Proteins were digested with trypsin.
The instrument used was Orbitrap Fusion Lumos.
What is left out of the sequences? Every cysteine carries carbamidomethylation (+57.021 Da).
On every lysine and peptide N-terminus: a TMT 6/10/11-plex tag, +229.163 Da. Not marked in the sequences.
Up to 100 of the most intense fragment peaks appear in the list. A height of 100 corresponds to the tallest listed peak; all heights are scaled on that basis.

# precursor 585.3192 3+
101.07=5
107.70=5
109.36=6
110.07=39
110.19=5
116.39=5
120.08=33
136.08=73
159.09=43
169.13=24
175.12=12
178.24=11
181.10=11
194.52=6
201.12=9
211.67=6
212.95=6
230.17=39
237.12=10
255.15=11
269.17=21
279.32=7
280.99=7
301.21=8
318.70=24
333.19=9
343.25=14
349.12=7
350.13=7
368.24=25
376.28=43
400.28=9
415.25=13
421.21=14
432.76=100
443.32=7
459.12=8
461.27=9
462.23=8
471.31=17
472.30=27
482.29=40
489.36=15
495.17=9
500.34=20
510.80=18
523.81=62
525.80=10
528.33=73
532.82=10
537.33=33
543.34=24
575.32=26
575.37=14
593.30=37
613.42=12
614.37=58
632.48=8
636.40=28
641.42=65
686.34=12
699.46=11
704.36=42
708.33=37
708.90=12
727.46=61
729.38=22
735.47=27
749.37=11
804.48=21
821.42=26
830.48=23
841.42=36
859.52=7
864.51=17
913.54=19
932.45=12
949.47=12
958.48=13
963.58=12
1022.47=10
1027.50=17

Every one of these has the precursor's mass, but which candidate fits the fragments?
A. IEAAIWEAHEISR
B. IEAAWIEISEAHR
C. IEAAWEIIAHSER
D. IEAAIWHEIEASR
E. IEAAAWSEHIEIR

D, namely IEAAIWHEIEASR.

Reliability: very high
Peak annotations:
ion	m/z
b5	727.46
b4	614.37
immonium W	159.09
y6	704.36
cleaved tag	230.17
immonium H	110.07
y7	841.42
b2	472.30
y5	575.32
b3	543.34
b6	913.54
y8	1027.50
b1	343.25
y7(2+)	421.21
y6-18	686.34
y1	175.12
a5	699.46
b7(2+)	525.80
y3	333.19
y4	462.23